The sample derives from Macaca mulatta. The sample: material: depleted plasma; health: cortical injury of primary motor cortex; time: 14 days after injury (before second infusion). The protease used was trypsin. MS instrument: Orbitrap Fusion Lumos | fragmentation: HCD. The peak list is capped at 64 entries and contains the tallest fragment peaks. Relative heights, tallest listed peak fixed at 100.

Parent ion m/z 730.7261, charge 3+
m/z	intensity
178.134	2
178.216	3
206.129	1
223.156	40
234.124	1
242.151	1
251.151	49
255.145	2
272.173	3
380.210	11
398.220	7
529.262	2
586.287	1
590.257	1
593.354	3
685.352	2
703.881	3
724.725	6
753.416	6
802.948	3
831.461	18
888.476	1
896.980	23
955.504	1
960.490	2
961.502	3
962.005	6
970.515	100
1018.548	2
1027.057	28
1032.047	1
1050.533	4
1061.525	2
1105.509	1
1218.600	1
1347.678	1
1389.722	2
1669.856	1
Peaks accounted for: y2 = 272.17, y5 = 593.35, y10 = 1050.53, y13++ = 703.88, y14++ = 753.42, y15++ = 802.95, y16++ = 831.46, y17++ = 896.98, y18++ = 970.52, y19++ = 1027.06, b2 = 251.15, b3 = 398.22, b4 = 529.26, b5 = 586.29, b6 = 685.35, y2-NH3 = 255.15, y13-NH3 = 1389.72, y17-NH3++ = 888.48, y18-H2O++ = 961.50, y18-NH3++ = 962.01, y19-NH3++ = 1018.55, b3-H2O = 380.21, a2 = 223.16, precursor-H2O+++ = 724.73
Rank 1: HLFMGVVSLRSPSGEALHPR, near certain, 99%
Modified residues: none; Chemical formula: C97H156N30O26S; Calculated mass: 2189.1528 Da; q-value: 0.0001; Measured neutral mass: 2189.156 Da; Order not fixed by the main ion series: S8-R10, S11-E15, A16-H18, P19-R20